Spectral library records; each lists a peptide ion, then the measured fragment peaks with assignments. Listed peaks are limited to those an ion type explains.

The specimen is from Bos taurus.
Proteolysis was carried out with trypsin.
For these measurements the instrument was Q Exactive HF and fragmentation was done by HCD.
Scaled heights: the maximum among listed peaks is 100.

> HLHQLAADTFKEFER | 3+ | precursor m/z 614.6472
175.119 | 28 y1; 214.154 | 4 int(QL-CO); 223.155 | 78 a2; 242.150 | 4 int(QL); 251.150 | 100 b2; 266.124 | 22 int(HQ); 315.179 | 5 b5 2+; 370.199 | 23 b3-H2O; 379.209 | 13 int(LHQ); 388.206 | 7 b3;
450.242 | 5 int(HQLA); 451.230 | 19 y3; 478.745 | 4 y7 2+; 516.265 | 11 b4; 580.273 | 37 y4; 629.354 | 6 b5; 700.385 | 9 b6; 708.367 | 31 y5; 796.392 | 15 y13 2+; 855.436 | 15 y6;
886.447 | 14 b8; 956.477 | 14 y7; 969.482 | 4 b9-H2O; 1071.503 | 10 y8; 1142.541 | 12 y9; 1213.588 | 19 y10; 1326.665 | 14 y11; 1454.705 | 5 y12
Estimated confidence: 99%

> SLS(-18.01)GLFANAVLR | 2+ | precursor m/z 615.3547
158.092 | 6 y1-NH3; 173.129 | 48 a2; 175.119 | 39 y1; 201.123 | 43 b2; 240.134 | 47 int(LS(-18.01)G); 270.145 | 30 b3; 288.204 | 11 y2; 299.171 | 7 a4; 309.155 | 9 b4-H2O; 327.165 | 33 b4;
387.272 | 12 y3; 412.258 | 23 a5; 422.237 | 8 b5-H2O; 440.249 | 20 b5; 458.307 | 18 y4; 569.312 | 7 b6-H2O; 572.355 | 27 y5; 587.320 | 9 b6; 626.357 | 11 y6-NH3; 643.389 | 61 y6;
773.435 | 10 y7-NH3; 790.458 | 100 y7; 903.538 | 13 y8; 960.567 | 24 y9; 1029.578 | 19 y10
Estimated confidence: 90%

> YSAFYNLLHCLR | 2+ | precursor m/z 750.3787
175.119 | 25 y1; 199.180 | 14 int(LL-CO); 223.108 | 24 a2; 223.153 | 11 int(LH-CO); 227.174 | 10 int(LL); 233.092 | 59 b2-H2O; 251.102 | 18 b2; 251.150 | 15 int(LH); 288.200 | 10 y2; 304.127 | 93 b3-H2O;
322.139 | 29 b3; 391.210 | 19 y3; 528.266 | 42 y4; 641.360 | 41 y5; 754.432 | 19 y6; 842.375 | 34 b7-NH3; 868.487 | 49 y7; 955.453 | 27 b8-NH3; 1031.543 | 100 y8; 1091.539 | 19 b9-H2O;
1178.603 | 16 y9; 1249.649 | 21 y10
Estimated confidence: 99%